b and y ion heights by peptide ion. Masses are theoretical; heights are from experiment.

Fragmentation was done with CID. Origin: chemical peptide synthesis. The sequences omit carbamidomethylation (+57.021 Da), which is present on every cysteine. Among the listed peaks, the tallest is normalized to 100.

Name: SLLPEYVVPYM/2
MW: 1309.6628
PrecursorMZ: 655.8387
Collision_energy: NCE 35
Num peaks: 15
201.123 3 b2
313.122 7 y2
314.207 11 b3
410.174 82 y3
411.260 17 b4
509.243 100 y4
540.303 8 b5
703.366 16 b6
771.375 4 y6
802.435 78 b7
900.417 10 y7
901.503 90 b8
997.470 39 y8
998.556 16 b9
1161.619 7 b10

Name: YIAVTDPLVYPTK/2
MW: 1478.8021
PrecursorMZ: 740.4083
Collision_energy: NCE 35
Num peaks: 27
248.160 1 y2
277.155 23 b2
345.213 19 y3
348.192 25 b3
409.245 1 y7^2
447.260 19 b4
508.277 64 y4
517.282 1 y9^2
548.308 9 b5
566.816 1 y10^2
602.335 13 y11^2
607.345 3 y5
658.877 1 y12^2
663.335 19 b6
720.429 1 y6
760.388 1 b7
817.482 33 y7
873.472 4 b8
932.509 30 y8
972.540 52 b9
1033.556 100 y9
1132.625 28 y10
1135.603 22 b10
1203.662 89 y11
1232.656 1 b11
1316.746 1 y12
1333.704 2 b12

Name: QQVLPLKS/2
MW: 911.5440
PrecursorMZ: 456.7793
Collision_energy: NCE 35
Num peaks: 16
234.145 4 y2
257.124 3 b2
279.186 1 y5^2
328.721 1 y6^2
347.229 1 y3
356.193 1 b3
392.750 1 y7^2
404.258 5 b7^2
444.282 100 y4
469.277 2 b4
557.366 11 y5
566.330 1 b5
656.434 7 y6
679.414 5 b6
784.493 1 y7
807.509 1 b7

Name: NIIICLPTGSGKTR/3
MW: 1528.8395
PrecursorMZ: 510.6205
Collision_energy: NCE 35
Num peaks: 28
175.119 1 y1
228.134 9 b2
231.145 1 y4^2
276.167 1 y2
303.172 1 y6^2
341.218 6 b3
353.696 1 y7^2
402.222 1 y8^2
404.262 1 y3
454.302 2 b4
458.764 1 y9^2
461.283 1 y4
538.779 10 y10^2
548.315 1 y5
595.322 28 y11^2
605.337 1 y6
614.333 1 b5
627.847 1 b12^2
651.864 100 y12^2
678.371 1 b13^2
706.384 1 y7
708.406 1 y13^2
727.417 1 b6
803.437 1 y8
824.470 1 b7
916.521 1 y9
982.539 1 b9
1076.552 1 y10

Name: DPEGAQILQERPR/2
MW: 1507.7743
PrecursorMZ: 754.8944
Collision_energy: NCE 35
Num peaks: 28
272.172 1 y2
342.130 1 b3
399.151 1 b4
428.273 1 y3
456.275 1 y7^2
470.188 1 b5
520.304 1 y8^2
555.823 1 y9^2
557.315 1 y4
584.333 7 y10^2
598.247 1 b6
619.312 1 b11^2
648.855 2 y11^2
667.839 1 b12^2
685.374 1 y5
697.381 100 y12^2
711.331 1 b7
798.458 1 y6
824.415 1 b8
911.542 1 y7
952.473 1 b9
1039.601 1 y8
1081.516 1 b10
1110.638 1 y9
1167.659 1 y10
1237.617 1 b11
1296.702 1 y11
1334.670 1 b12

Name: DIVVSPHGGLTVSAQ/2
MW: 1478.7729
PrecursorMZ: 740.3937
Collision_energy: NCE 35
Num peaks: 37
218.114 2 y2
229.118 8 b2
305.146 16 y3
328.187 29 b3
403.214 1 b8^2
404.214 4 y4
427.255 27 b4
435.227 1 y9^2
483.754 1 y10^2
488.267 1 b10^2
505.262 6 y5
514.287 9 b5
527.270 4 y11^2
538.790 1 b11^2
576.804 27 y12^2
588.325 3 b12^2
611.340 3 b6
618.346 3 y6
626.338 46 y13^2
631.841 4 b13^2
667.359 15 b14^2
675.367 3 y7
682.880 5 y14^2
732.389 6 y8
748.399 1 b7
805.420 1 b8
862.442 3 b9
869.448 6 y9
966.500 27 y10
975.526 11 b10
1053.532 100 y11
1076.573 9 b11
1152.601 17 y12
1175.642 55 b12
1251.669 3 y13
1262.674 12 b13
1333.711 32 b14

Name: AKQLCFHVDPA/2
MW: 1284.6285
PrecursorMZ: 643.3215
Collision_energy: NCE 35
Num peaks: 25
187.108 11 y2
200.139 4 b2
301.160 1 b5^2
302.135 12 y3
328.198 5 b3
343.169 1 y6^2
401.203 1 y4
423.184 2 y7^2
441.282 7 b4
443.224 3 b7^2
479.726 1 y8^2
492.758 3 b8^2
538.262 16 y5
550.271 79 b9^2
598.798 12 b10^2
601.313 9 b5
607.803 8 y10^2
685.330 12 y6
748.381 13 b6
845.361 17 y7
885.440 9 b7
958.445 11 y8
984.508 33 b8
1086.504 12 y9
1099.535 100 b9

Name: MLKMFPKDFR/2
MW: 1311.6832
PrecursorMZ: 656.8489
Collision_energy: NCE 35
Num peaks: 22
245.132 2 b2
322.187 100 y2
326.171 2 b5^2
331.685 1 y5^2
373.227 6 b3
405.219 2 y6^2
437.214 3 y3
470.739 2 y7^2
504.267 14 b4
534.787 26 y8^2
565.309 3 y4
591.329 5 y9^2
651.336 8 b5
662.362 7 y5
748.388 2 b6
809.430 28 y6
876.483 2 b7
940.471 28 y7
991.510 86 b8
1068.566 5 y8
1138.579 4 b9
1181.650 1 y9